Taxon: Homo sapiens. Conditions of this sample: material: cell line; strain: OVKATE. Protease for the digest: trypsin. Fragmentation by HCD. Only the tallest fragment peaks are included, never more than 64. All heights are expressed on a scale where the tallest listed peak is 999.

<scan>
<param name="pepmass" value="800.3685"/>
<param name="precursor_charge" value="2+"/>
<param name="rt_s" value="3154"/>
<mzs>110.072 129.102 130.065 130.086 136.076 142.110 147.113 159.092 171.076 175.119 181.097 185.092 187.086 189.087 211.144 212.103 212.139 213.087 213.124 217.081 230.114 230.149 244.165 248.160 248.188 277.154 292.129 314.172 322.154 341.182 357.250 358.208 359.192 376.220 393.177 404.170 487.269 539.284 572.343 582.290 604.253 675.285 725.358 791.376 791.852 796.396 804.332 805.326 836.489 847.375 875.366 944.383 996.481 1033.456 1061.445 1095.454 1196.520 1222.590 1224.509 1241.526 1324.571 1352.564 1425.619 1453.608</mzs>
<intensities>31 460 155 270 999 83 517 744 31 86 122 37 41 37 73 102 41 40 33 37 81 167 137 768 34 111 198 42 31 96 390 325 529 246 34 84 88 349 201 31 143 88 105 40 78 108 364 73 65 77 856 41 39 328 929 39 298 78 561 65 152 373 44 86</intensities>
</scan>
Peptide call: C[Carbamidomethyl]SRAEAEAWYQTK (prob. 0.99)
Molecular formula: C68H102N20O23S
Error: +4.8 ppm
Protein: Keratin, type II cytoskeletal 7 (KRT7, P08729)
Observed mass: 1598.722 Da
Order taken from the database: C1-R3, A4-E5
What each peak is:
ion	m/z
y1-H2O	129.102
y1-NH3	130.086
imm. Y	136.076
y1	147.113
imm. W	159.092
int(QT-H2O)	212.103
int(QT)	230.114
y2-H2O	230.149
y2	248.160
int(YQ)	292.129
y3-H2O	358.208
y3-NH3	359.192
y3	376.220
int(YQT)	393.177
b3	404.170
y4	539.284
b5	604.253
b6	675.285
y5	725.358
prec-NH3++	791.852
y6	796.396
b7	804.332
a8	847.375
b8	875.366
y8	996.481
a9	1033.456
b9	1061.445
a10	1196.520
b10	1224.509
a11	1324.571
b11	1352.564
a12	1425.619
b12	1453.608